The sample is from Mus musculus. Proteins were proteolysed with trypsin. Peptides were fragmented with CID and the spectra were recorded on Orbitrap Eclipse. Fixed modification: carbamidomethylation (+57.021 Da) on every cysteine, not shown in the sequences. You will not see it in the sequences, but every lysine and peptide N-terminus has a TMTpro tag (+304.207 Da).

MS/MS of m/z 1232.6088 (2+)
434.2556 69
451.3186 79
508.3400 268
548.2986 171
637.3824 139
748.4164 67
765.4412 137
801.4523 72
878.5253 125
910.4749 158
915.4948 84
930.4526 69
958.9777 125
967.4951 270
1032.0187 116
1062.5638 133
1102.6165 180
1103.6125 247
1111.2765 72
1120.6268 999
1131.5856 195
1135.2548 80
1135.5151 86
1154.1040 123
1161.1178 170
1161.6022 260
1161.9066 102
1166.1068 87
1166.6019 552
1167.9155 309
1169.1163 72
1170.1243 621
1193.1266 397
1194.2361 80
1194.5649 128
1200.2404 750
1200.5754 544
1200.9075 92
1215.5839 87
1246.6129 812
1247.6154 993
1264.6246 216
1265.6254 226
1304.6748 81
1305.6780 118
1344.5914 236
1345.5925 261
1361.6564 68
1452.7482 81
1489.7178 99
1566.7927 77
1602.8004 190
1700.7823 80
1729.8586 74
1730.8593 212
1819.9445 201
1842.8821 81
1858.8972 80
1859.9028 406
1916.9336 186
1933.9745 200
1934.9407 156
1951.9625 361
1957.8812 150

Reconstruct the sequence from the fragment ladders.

Precursor m/z 1232.6088 at 2+ works out to 2463.203 Da neutral mass.

We read the y series from the C-terminus, starting from water plus a proton (19.018):
y1 451.3186: +432.3008 = K(+304.21)
y2 508.3400: +57.0214 = G
y3 637.3824: +129.0424 = E
y4 765.4412: +128.0588 = Q
y5 878.5253: +113.0841 = L/I
y7 1120.6268: +242.1015 = a mass that would fit N + Q
Spacing between the final y ion and MH+: 1343.58 = a gap (residues unknown)

Series: b; read from: N-terminus; start: a proton (1.007):
b1 434.2556: +433.2483 = E with the terminal +304.21
b2 548.2986: +114.0430 = N
b4 801.4523: +253.1537 = a mass that would fit P + R
b5 915.4948: +114.0425 = N
b6 1062.5638: +147.0690 = F
b? 1344.5914: +282.0276 = a gap (residues unknown)

From these steps alone: EN[gap 253.1537]NF[gap 282.0276][gap 242.1015]LQEGK. L = Leu or Ile.

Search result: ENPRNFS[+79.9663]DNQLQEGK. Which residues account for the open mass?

253.1537: PR, 253.154 by calculation
282.0276: S[+79.9663]D, 282.025 by calculation
242.1015: NQ, 242.102 by calculation
Whole peptide: calculated 2463.204 Da, measured 2463.203.

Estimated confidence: 99%
What each peak is: 434.2556 = b1; 451.3186 = y1; 508.3400 = y2; 548.2986 = b2; 637.3824 = y3; 748.4164 = y4-NH3; 765.4412 = y4; 801.4523 = b4; 878.5253 = y5; 915.4948 = b5; 1062.5638 = b6; 1102.6165 = y7-H2O; 1103.6125 = y7-H2O M+1; 1120.6268 = y7; 1131.5856 = b7-H3PO4; 1246.6129 = b8-H3PO4; 1247.6154 = b8-H3PO4 M+1; 1304.6748 = y9-H3PO4; 1305.6780 = y9-H3PO4 M+1; 1344.5914 = b8; 1345.5925 = b8 M+1; 1729.8586 = b12-H3PO4; 1858.8972 = b13-H3PO4